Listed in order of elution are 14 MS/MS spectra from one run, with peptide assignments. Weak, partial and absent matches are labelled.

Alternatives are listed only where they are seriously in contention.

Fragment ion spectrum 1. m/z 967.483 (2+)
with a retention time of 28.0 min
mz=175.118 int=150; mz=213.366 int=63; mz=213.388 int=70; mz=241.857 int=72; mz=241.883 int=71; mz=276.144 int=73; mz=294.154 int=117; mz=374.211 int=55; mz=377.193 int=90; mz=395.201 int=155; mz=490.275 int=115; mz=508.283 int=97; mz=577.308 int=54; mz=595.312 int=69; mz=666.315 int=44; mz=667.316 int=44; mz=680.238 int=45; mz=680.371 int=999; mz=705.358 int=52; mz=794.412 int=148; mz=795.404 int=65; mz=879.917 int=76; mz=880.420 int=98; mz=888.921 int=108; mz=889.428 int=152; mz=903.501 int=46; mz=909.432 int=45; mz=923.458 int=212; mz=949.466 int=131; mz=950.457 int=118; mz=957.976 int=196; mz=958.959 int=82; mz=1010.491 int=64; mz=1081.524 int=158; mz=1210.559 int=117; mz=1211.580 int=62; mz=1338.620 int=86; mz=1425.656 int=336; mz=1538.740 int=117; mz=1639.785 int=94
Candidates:
- GVHTLSQEATDKYEQAR with an M+1 precursor (99%)
Fragment ions:
175.118 y1
374.211 y3
666.315 y5
794.412 y6
909.432 y7
1010.491 y8
1081.524 y9
1210.559 y10
1338.620 y11
1425.656 y12
1538.740 y13
1639.785 y14
888.921 y15^2+
294.154 b3
395.201 b4
508.283 b5
595.312 b6
923.458 b9
879.917 b16^2+
880.420 y15-NH3^2+
276.144 b3-H2O
377.193 b4-H2O
490.275 b5-H2O
577.308 b6-H2O
705.358 b7-H2O
957.976 p-H2O^2+
667.316 y5 isotope
889.428 y15^2+ isotope

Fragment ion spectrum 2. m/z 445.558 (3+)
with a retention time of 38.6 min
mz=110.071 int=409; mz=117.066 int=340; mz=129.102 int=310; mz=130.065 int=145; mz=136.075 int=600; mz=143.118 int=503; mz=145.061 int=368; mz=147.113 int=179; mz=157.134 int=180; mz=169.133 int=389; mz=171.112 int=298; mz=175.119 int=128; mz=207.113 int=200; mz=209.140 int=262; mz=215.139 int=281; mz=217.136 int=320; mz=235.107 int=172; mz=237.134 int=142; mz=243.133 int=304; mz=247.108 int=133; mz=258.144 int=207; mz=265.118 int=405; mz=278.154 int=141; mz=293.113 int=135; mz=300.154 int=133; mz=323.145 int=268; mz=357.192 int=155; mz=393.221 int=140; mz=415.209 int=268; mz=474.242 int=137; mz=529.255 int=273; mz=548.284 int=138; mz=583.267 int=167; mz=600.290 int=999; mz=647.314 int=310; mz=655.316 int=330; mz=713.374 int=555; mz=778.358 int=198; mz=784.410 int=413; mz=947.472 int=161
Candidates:
- SGLEYAIANHMK with an M+1 precursor (99%)
Fragment ions:
147.113 y1
278.154 y2
415.209 y3
529.255 y4
600.290 y5
713.374 y6
357.192 y6^2+
784.410 y7
947.472 y8
474.242 y8^2+
145.061 b2
258.144 b3
129.102 y1-H2O
583.267 y5-NH3
117.066 a2
143.118 int GL-CO
171.112 int GL
207.113 int YA-CO
215.139 int LE-CO
235.107 int YA
243.133 int LE
265.118 int EY-CO
293.113 int EY
300.154 int GLE
323.145 int ANH
110.071 imm. H
136.075 imm. Y

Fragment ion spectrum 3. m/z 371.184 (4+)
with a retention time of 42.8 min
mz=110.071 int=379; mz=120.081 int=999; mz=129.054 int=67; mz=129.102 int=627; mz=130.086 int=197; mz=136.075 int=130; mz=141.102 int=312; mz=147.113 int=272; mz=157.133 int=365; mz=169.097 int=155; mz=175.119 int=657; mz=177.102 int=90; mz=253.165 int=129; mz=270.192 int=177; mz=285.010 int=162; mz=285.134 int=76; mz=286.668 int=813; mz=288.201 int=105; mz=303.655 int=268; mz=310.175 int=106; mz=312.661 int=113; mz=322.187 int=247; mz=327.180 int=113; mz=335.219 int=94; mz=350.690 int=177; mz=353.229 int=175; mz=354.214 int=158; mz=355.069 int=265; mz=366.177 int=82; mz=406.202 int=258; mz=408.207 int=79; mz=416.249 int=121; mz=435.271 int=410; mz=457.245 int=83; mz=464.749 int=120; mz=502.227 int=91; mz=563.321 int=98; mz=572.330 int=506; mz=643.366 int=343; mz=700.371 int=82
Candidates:
- GKFDGFEDKFYK with an M+1 precursor (85%)
Fragment ions:
147.113 y1
310.175 y2
457.245 y3
700.371 y5
350.690 y5^2+
129.102 y1-H2O
130.086 y1-NH3
406.202 y6-H2O^2+
169.097 b2-NH3
120.081 imm. F
136.075 imm. Y

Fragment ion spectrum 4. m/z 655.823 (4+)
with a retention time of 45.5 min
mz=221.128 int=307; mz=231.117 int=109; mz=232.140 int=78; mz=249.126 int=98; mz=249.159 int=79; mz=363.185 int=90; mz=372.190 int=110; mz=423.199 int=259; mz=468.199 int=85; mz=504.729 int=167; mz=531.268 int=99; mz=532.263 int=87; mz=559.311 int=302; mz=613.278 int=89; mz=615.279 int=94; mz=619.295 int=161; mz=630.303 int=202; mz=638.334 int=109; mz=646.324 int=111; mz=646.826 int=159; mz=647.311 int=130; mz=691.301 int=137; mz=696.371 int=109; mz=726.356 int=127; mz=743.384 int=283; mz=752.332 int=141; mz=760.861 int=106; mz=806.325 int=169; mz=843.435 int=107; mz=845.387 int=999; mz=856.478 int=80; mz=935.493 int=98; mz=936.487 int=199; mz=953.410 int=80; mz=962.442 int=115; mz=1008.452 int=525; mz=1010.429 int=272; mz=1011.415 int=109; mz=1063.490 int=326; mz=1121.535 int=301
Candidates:
- MKANNAIIGGEGN[Deamidated]GGIIYPESHYGR with an M+1 precursor (90%)
Fragment ions:
232.140 y2
532.263 y4
619.295 y5
845.387 y7
423.199 y7^2+
1008.452 y8
504.729 y8^2+
1121.535 y9
646.324 y11^2+
760.861 y14^2+
630.303 b6
743.384 b7
856.478 b8
613.278 b6-NH3
726.356 b7-NH3
646.826 y11^2+ isotope

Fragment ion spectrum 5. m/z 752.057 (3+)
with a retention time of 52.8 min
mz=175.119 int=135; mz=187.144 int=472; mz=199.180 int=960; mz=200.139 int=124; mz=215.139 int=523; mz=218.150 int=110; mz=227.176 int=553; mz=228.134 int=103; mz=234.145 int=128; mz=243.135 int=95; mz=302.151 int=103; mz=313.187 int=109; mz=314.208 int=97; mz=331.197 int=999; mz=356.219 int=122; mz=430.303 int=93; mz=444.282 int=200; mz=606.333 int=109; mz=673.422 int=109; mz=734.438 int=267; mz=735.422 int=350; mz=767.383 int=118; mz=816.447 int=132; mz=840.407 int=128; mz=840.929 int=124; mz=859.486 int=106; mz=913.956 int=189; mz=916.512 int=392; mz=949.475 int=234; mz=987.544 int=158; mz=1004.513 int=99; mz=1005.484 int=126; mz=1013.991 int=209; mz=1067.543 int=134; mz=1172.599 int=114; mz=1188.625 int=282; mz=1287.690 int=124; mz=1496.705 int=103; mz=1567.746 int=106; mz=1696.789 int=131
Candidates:
- LLEAFEQNQINHGSEVLPSK with an M+1 precursor (90%)
Fragment ions:
234.145 y2
331.197 y3
444.282 y4
816.447 y8
1067.543 y10
913.956 y16^2+
949.475 y17^2+
1013.991 y18^2+
227.176 b2
356.219 b3
313.187 y3-H2O
767.383 y14-NH3^2+
1005.484 y18-NH3^2+
199.180 a2
200.139 int IN-CO
215.139 int LE-CO
228.134 int IN
243.135 int LE

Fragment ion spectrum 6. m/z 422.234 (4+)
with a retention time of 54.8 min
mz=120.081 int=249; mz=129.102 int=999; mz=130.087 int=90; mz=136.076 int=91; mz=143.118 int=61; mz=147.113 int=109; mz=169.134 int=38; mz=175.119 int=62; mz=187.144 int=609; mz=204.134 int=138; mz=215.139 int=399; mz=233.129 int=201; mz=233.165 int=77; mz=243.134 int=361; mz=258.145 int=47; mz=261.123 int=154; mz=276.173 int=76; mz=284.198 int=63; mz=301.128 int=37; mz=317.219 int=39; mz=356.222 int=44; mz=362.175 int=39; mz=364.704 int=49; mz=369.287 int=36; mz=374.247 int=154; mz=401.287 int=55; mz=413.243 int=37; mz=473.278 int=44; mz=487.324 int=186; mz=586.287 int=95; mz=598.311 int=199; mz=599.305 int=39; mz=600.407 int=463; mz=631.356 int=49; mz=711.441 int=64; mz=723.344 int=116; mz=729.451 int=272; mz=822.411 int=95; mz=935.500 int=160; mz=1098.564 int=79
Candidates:
- TLFKPYLVHYFEK with an M+1 precursor (99%)
Fragment ions:
147.113 y1
586.287 y4
723.344 y5
362.175 y5^2+
822.411 y6
935.500 y7
1098.564 y8
598.311 y9^2+
215.139 b2
129.102 y1-H2O
130.087 y1-NH3
258.145 y2-H2O
473.278 b4-NH3
187.144 a2
120.081 imm. F
136.076 imm. Y

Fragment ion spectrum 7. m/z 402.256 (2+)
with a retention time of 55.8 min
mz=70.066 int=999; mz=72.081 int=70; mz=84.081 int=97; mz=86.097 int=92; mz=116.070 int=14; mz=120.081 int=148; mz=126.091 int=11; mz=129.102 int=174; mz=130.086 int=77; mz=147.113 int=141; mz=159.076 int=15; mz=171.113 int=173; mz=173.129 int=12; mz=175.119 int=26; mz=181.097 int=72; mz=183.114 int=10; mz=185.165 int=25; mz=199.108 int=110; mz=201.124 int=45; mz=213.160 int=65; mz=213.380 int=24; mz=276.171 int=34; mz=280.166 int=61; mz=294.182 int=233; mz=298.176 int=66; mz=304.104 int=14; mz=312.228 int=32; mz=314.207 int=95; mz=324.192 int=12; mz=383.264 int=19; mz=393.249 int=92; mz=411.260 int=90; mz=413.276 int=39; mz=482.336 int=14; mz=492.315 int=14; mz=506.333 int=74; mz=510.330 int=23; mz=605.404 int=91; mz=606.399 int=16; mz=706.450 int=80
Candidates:
- PTVLVFK (99%)
Fragment ions:
147.113 y1
294.182 y2
393.249 y3
506.333 y4
605.404 y5
706.450 y6
199.108 b2
298.176 b3
411.260 b4
510.330 b5
129.102 y1-H2O
130.086 y1-NH3
276.171 y2-H2O
181.097 b2-H2O
280.166 b3-H2O
492.315 b5-H2O
171.113 a2
383.264 a4
482.336 a5
173.129 int TV-CO
183.114 int TV-H2O
185.165 int VL-CO
201.124 int TV
213.160 int VL
312.228 int VLV
314.207 int TVL
413.276 int TVLV
70.066 imm. P
72.081 imm. V
84.081 imm. K-NH3
86.097 imm. L/I
120.081 imm. F

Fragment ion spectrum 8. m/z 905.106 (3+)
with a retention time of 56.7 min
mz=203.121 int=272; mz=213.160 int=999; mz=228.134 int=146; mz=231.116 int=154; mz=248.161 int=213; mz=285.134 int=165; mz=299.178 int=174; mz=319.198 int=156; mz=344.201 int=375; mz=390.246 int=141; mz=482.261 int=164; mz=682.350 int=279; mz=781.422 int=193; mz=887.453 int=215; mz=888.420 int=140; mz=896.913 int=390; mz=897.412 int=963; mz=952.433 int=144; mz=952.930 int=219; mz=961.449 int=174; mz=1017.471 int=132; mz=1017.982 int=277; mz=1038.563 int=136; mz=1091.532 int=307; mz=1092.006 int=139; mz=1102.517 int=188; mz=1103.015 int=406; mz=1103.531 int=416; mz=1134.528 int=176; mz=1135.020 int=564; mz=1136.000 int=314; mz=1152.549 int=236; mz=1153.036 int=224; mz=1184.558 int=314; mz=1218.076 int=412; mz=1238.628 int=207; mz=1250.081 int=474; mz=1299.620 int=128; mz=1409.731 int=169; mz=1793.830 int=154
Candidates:
- IVMVSM[Oxidation]LQPTGRPDEN[Deamidated]WEEYATK with an M+2 precursor (60%)
- IVMVSM[Oxidation]LQ[Deamidated]PTGRPDENWEEYATK with an M+2 precursor (15%)
- IVMVSM[Oxidation]LQPTGRPDENWEEYATK with an M+3 precursor (10%)
Fragment ions (top candidate):
248.161 y2
319.198 y3
482.261 y4
1793.830 y15
897.412 y15^2+
961.449 y16^2+
1017.982 y17^2+
1135.020 y19^2+
1184.558 y20^2+
1250.081 y21^2+
1299.620 y22^2+
213.160 b2
344.201 b3
888.420 y15-H2O^2+
952.433 y16-H2O^2+
952.930 y16-NH3^2+
1103.015 y19-CH4SO^2+
1152.549 y20-CH4SO^2+
1218.076 y21-CH4SO^2+
1409.731 b13-NH3

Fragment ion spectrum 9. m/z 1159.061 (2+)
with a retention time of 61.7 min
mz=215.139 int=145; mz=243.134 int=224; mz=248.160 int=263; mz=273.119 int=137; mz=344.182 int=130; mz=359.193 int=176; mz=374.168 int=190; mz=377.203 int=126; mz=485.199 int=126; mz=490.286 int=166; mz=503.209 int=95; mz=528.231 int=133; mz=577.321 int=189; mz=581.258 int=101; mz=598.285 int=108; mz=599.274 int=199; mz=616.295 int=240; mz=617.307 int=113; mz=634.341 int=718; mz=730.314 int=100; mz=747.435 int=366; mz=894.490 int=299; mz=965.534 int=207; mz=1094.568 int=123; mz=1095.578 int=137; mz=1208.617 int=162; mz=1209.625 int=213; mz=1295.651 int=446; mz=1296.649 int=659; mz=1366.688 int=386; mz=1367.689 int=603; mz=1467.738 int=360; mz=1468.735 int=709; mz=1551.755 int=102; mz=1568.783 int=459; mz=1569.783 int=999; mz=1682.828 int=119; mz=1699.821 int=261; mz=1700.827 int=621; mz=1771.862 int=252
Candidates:
- LETSNAMTTASNEAFLGSLETK with an M+2 precursor (99%)
Fragment ions:
248.160 y2
377.203 y3
490.286 y4
577.321 y5
634.341 y6
894.490 y8
965.534 y9
1094.568 y10
1208.617 y11
1295.651 y12
1366.688 y13
1467.738 y14
1568.783 y15
1699.821 y16
243.134 b2
344.182 b3
616.295 b6
359.193 y3-H2O
1551.755 y15-NH3
528.231 b5-NH3
598.285 b6-H2O
599.274 b6-NH3
730.314 b7-NH3
215.139 a2
273.119 int SNA
374.168 int TSNA
1095.578 y10 isotope
1209.625 y11 isotope
1296.649 y12 isotope
1367.689 y13 isotope
1468.735 y14 isotope
1569.783 y15 isotope
1700.827 y16 isotope

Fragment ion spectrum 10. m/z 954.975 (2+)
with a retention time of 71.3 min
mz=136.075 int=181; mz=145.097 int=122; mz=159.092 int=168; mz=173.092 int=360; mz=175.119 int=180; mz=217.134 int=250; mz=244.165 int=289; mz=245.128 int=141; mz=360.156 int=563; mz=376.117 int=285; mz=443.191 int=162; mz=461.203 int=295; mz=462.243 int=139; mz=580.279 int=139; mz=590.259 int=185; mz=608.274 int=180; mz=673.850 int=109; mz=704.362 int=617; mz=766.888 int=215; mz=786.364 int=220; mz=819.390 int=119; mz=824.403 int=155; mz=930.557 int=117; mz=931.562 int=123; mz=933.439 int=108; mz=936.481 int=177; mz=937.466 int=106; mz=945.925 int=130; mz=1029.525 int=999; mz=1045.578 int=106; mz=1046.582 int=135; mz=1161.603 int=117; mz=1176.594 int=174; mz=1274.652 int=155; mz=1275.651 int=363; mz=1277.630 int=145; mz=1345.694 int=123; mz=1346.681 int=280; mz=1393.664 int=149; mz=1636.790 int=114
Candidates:
- TAVPFDTFPIDPEAYPK with an M+1 precursor (99%)
Fragment ions:
244.165 y2
704.362 y6
819.390 y7
1029.525 y9
1176.594 y10
1277.630 y11
1636.790 y14
173.092 b2
145.097 a2
360.156 int PFD
461.203 int PFDT
608.274 int PFDTF
136.075 imm. Y

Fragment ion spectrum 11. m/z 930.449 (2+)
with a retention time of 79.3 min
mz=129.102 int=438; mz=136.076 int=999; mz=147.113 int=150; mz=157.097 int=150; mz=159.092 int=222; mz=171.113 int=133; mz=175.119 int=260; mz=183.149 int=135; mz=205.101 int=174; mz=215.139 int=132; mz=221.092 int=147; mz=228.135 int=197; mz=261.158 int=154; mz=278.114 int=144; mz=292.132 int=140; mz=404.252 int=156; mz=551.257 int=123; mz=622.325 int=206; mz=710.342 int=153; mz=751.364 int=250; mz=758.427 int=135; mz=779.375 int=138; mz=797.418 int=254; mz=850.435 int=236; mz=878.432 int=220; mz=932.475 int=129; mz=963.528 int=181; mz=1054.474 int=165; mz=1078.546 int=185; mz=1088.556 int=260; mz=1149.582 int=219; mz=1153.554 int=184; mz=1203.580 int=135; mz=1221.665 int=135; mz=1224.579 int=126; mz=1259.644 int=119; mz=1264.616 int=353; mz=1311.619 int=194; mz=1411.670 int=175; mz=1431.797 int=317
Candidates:
- IGYNFDADLVESMGLSK with an M+1 precursor (98%)
Fragment ions:
147.113 y1
404.252 y4
622.325 y6
751.364 y7
850.435 y8
963.528 y9
1078.546 y10
1149.582 y11
1264.616 y12
1411.670 y13
171.113 b2
129.102 y1-H2O
136.076 imm. Y

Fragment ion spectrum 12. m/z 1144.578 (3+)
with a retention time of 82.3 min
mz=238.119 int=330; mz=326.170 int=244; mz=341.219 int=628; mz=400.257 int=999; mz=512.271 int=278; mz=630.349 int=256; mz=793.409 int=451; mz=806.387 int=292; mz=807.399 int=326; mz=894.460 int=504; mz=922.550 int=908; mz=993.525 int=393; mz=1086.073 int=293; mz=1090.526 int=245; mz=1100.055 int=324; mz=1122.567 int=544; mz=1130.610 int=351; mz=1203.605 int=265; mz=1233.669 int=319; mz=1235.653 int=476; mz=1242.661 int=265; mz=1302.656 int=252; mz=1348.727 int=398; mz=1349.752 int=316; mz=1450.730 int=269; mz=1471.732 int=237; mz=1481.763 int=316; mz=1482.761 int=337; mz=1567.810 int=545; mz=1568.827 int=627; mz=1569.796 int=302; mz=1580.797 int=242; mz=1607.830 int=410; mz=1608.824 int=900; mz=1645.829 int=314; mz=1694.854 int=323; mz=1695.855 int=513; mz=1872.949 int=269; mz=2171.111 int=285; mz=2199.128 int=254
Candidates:
- AGIDKDDIDFIVFATLSPDYYFPGPGVLVQR with an M+3 precursor (55%)
Fragment ions:
922.550 y9
1607.830 y14
1694.854 y15
1090.526 b10
1203.605 b11
1302.656 b12
1348.727 y24-H2O^2+
1608.824 y14 isotope
1695.855 y15 isotope

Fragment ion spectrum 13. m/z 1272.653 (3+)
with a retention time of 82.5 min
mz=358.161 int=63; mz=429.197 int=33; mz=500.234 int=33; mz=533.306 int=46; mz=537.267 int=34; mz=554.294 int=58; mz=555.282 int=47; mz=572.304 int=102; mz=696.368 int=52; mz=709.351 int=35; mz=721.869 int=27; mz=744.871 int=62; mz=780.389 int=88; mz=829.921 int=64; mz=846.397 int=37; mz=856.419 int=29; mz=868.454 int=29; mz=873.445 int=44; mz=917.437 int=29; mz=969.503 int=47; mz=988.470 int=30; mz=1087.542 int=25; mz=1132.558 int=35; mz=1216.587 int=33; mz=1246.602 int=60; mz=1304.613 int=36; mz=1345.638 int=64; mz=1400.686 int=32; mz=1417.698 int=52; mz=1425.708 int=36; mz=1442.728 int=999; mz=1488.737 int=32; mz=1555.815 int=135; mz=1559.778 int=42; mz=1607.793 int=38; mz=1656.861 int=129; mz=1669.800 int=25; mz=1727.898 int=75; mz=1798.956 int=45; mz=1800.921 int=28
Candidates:
- ITAATNPGFSTGDAIAAVEEVAATLPVNYTTAYSGLTR with an M+2 precursor (90%)
Fragment ions:
533.306 y5
696.368 y6
868.454 y8
969.503 y9
1132.558 y10
1246.602 y11
1442.728 y13
721.869 y13^2+
1555.815 y14
1656.861 y15
1727.898 y16
572.304 b6
873.445 b9
1304.613 b14
1417.698 b15
1488.737 b16
1559.778 b17
1425.708 y13-NH3
554.294 b6-H2O
555.282 b6-NH3
709.351 b8-NH3
856.419 b9-NH3
358.161 int VEE
429.197 int AVEE

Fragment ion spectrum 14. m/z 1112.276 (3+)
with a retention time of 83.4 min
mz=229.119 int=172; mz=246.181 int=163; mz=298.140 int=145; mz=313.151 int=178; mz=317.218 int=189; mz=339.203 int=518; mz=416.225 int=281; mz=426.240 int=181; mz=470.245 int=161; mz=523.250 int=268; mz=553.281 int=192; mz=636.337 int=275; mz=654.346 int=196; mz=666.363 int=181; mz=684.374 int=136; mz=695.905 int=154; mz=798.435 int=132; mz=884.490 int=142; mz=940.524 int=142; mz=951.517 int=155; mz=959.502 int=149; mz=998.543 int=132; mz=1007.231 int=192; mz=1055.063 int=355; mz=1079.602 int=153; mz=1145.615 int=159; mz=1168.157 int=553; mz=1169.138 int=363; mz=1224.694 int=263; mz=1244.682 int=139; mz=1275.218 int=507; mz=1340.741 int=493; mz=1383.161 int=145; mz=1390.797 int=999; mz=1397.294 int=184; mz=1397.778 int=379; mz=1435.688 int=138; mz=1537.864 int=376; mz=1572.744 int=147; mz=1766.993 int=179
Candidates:
- EVSPQLMTIILNDLTQFPTLKDTAAYLAVK with an M+1 precursor (99%)
Fragment ions:
246.181 y2
317.218 y3
951.517 y9
1079.602 y10
1390.797 y13
695.905 y13^2+
1537.864 y14
1766.993 y16
940.524 y17^2+
1055.063 y19^2+
1168.157 y21^2+
1224.694 y22^2+
1275.218 y23^2+
1340.741 y24^2+
1397.294 y25^2+
229.119 b2
654.346 b6
298.140 b3-H2O
523.250 b5-H2O
636.337 b6-H2O
313.151 int SPQ
339.203 int PQL
470.245 int PQLM
684.374 int PQLMTI

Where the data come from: Source organism: Maribacter sp. MAR_2009_72. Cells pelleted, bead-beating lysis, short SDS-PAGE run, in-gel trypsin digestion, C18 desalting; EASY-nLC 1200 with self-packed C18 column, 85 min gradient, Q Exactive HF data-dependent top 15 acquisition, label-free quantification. The sample: strain: MAR_2009_72 (DSM 29384); material: cells; medium: HaHa_100V with 0.3 g/L casamino acids; treatment: galactose; dose: 2 g/L; time: harvest at OD600 0.25. The enzyme used for digestion was trypsin. Recorded with HCD fragmentation (instrument: Q Exactive HF).